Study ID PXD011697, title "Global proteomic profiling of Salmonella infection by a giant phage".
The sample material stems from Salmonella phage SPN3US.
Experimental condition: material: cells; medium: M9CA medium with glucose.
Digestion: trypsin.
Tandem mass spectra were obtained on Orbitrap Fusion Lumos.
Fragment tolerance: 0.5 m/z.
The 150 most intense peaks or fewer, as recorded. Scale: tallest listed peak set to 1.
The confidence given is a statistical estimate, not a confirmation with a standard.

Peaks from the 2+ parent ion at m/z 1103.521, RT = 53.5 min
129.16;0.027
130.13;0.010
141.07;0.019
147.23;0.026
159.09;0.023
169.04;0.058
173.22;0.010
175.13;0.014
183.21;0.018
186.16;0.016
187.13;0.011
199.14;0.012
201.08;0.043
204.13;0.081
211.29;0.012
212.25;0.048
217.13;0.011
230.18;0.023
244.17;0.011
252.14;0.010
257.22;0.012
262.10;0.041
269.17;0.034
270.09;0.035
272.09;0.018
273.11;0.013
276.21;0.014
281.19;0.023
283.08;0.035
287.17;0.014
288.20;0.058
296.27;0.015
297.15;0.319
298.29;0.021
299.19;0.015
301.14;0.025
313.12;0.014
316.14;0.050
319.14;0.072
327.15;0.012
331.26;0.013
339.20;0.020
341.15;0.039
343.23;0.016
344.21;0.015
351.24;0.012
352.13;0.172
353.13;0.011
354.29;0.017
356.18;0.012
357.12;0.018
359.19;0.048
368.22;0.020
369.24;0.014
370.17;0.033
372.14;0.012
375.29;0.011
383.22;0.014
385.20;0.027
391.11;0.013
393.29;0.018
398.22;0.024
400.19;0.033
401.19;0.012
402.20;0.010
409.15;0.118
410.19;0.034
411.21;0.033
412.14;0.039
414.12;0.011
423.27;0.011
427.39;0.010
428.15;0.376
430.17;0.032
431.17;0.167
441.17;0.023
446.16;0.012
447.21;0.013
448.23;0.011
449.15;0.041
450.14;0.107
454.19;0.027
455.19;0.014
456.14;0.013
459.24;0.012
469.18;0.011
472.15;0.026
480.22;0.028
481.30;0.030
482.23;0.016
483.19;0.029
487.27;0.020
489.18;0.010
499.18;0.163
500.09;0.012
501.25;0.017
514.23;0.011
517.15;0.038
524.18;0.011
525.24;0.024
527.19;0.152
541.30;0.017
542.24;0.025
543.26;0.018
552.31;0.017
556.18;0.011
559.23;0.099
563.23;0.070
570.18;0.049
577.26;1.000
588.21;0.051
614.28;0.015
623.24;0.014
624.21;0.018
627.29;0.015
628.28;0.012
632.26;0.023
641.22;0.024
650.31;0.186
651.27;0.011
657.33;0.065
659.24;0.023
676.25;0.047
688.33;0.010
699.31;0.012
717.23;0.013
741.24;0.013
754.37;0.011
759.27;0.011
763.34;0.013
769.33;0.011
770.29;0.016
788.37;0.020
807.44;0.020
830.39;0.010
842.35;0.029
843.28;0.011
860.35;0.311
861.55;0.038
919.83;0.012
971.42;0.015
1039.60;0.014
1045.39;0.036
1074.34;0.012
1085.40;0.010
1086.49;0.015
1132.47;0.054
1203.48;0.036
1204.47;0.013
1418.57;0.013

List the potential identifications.
ASAESAAAESQASGQPISLMDGK [very strong]

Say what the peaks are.
- 159.09: b2
- 204.13: y2
- 230.18: b3
- 301.14: y3-H2O
- 319.14: y3
- 341.15: b4-H2O
- 359.19: b4
- 428.15: b5-H2O
- 450.14: y4
- 499.18: b6-H2O
- 500.09: b6-H2O isotope
- 517.15: b6
- 563.23: y5
- 570.18: b7-H2O
- 588.21: b7
- 632.26: y6-H2O
- 641.22: b8-H2O
- 650.31: y6
- 651.27: y6 isotope
- 659.24: b8
- 788.37: b9
- 842.35: y8-H2O
- 843.28: y8-H2O isotope
- 860.35: y8
- 861.55: y8 isotope
- 1045.39: y10
- 1132.47: y11
- 1203.48: y12
- 1204.47: y12 isotope

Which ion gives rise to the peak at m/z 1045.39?
mz=1045.39; ion=y10; description=the last 10 residues (GQPISLMDGK), charge 1+

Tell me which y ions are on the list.
y2, y3, y4, y5, y6, y8, y10, y11 and y12.